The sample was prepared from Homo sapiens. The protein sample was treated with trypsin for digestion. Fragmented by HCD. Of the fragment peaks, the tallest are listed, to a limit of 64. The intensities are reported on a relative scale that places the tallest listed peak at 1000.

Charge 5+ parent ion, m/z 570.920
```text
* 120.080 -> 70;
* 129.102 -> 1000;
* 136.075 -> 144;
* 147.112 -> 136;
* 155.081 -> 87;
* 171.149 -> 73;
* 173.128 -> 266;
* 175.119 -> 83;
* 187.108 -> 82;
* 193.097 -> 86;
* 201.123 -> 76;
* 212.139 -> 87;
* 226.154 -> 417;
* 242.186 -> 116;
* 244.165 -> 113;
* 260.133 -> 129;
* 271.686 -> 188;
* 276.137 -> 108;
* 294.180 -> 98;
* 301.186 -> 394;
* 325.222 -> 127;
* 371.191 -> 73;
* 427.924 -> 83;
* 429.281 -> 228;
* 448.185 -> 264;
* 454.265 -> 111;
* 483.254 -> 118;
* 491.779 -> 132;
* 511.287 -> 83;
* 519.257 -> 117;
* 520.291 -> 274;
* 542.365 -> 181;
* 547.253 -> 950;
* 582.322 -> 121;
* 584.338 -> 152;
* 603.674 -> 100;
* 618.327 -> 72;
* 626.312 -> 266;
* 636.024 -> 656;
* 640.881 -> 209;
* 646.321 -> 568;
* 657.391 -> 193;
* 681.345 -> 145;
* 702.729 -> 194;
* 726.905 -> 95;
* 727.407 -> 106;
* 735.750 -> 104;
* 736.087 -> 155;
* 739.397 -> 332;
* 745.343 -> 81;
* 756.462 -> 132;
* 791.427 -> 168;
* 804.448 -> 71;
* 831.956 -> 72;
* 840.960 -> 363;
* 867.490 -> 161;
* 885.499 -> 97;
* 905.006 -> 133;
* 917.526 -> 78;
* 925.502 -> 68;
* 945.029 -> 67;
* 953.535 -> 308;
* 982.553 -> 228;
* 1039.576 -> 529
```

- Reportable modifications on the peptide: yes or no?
  Yes, namely oxidation on M1.

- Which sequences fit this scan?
  1. M[Oxidation]KGDVVVSLPKVEGDLKGPEVDIKGPK | 99%

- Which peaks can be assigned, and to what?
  {"129.102": "y1-H2O", "547.253": "b5", "636.024": "y18^3", "646.321": "b6", "1039.576": "y10", "226.154": "y2-H2O", "301.186": "y3", "840.960": "y16^2", "953.535": "y18^2", "520.291": "y10^2", "626.312": "internal-PKVEGD", "173.128": "internal-SL-CO", "448.185": "b4", "982.553": "y9", "429.281": "y4", "640.881": "y12^2", "702.729": "y20^3", "657.391": "y6", "271.686": "y5^2", "542.365": "y5", "791.427": "y15^2", "867.490": "y8-H2O", "736.087": "y21^3 M+1", "584.338": "y11^2", "147.112": "y1", "905.006": "y17^2", "491.779": "y9^2", "756.462": "y7", "325.222": "internal-PKV", "582.322": "b6-CH4SO", "483.254": "b5-CH4SO", "519.257": "a5", "242.186": "internal-LK", "244.165": "y2", "454.265": "internal-PKVE", "276.137": "b2", "727.407": "y14^2 M+1", "735.750": "y21^3", "603.674": "y17^3", "885.499": "y8", "726.905": "y14^2", "155.081": "internal-GP", "212.139": "b2-CH4SO", "511.287": "y10-H2O^2", "187.108": "internal-VS", "201.123": "internal-SL", "371.191": "internal-GDVV", "618.327": "a6", "831.956": "y16-H2O^2", "945.029": "y18-NH3^2"}

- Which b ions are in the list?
  b2, b4, b5 and b6.